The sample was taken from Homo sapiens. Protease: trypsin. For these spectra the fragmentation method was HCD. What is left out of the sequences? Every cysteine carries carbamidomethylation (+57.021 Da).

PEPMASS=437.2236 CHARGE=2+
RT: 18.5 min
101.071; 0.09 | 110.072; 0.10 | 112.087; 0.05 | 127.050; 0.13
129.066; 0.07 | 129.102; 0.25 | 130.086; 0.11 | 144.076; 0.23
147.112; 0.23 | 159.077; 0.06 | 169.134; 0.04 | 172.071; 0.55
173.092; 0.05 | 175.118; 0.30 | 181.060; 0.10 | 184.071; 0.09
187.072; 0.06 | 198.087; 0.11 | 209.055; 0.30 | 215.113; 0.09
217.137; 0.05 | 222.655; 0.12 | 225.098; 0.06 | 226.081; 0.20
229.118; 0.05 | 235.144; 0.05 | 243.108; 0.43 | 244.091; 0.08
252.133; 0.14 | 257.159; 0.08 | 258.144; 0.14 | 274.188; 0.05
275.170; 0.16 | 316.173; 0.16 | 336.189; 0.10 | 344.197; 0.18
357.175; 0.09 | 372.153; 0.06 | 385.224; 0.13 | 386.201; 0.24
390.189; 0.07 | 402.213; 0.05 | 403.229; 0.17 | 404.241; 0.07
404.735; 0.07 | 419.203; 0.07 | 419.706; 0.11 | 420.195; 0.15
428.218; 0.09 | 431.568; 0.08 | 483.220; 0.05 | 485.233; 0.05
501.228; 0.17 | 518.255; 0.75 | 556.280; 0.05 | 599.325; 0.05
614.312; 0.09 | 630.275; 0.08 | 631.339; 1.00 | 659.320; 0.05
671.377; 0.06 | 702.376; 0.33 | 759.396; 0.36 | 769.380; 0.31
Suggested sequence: NGALDQQK (high)
Elemental formula: C35H60N12O14
Precursor mass error: -2.9 ppm
Share of listed intensity explained: 65%
Taxon: Homo sapiens
Measured neutral mass: 872.433 Da
Peak annotations: {"imm. Q": 101.071, "internal GA": 129.066, "y1-H2O+": 129.102, "y1-NH3+": 130.086, "a2+": 144.076, "y1+": 147.112, "b2+": 172.071, "a3+": 215.113, "b3-H2O+": 225.098, "b3-NH3+": 226.081, "internal LD": 229.118, "b3+": 243.108, "internal DQ": 244.091, "y2-H2O+": 257.159, "y2-NH3+": 258.144, "y2+": 275.170, "y5++": 316.173, "internal LDQ": 357.175, "internal DQQ": 372.153, "y3-NH3+": 386.201, "y3+": 403.229, "prec-H2O++": 428.218, "internal LDQQ": 485.233, "y4-NH3+": 501.228, "y4+": 518.255, "y5-NH3+": 614.312, "y5+": 631.339, "y6+": 702.376, "y7+": 759.396}